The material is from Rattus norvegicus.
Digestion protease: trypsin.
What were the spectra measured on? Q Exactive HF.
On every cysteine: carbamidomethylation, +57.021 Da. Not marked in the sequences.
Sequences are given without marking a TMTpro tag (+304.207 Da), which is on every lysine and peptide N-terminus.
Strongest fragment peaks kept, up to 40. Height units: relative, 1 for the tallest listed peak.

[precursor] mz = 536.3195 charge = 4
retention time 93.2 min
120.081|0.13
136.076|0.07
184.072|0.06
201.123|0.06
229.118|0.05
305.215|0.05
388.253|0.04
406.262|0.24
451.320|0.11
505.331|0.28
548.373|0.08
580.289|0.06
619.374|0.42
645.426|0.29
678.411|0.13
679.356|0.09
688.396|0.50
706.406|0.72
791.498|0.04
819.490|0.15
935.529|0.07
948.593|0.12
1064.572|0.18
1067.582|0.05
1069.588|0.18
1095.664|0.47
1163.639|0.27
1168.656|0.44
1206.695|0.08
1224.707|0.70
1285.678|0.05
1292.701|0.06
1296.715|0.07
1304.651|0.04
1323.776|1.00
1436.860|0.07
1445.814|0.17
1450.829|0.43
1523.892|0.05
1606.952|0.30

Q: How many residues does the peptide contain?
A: Residue count: 13.

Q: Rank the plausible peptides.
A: TVNSIVEFFRPPK
Estimated confidence: almost certain, 99%

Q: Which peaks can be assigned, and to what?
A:
451.320	y1 +K
548.373	y2 +P
645.426	y3 +P
948.593	y5 +FR
1095.664	y6 +F
1224.707	y7 +E
1323.776	y8 +V
1436.860	y9 +I
1523.892	y10 +S
406.262	b1 +T
505.331	b2 +V
619.374	b3 +N
706.406	b4 +S
819.490	b5 +I
1206.695	y7-H2O
688.396	b4-H2O
678.411	a4
791.498	a5
201.123	internal SI
229.118	internal VE
580.289	internal EFFR
120.081	Imm-F
305.215	whole tag

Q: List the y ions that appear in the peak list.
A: y1, y2, y3, y5, y6, y7, y8, y9 and y10.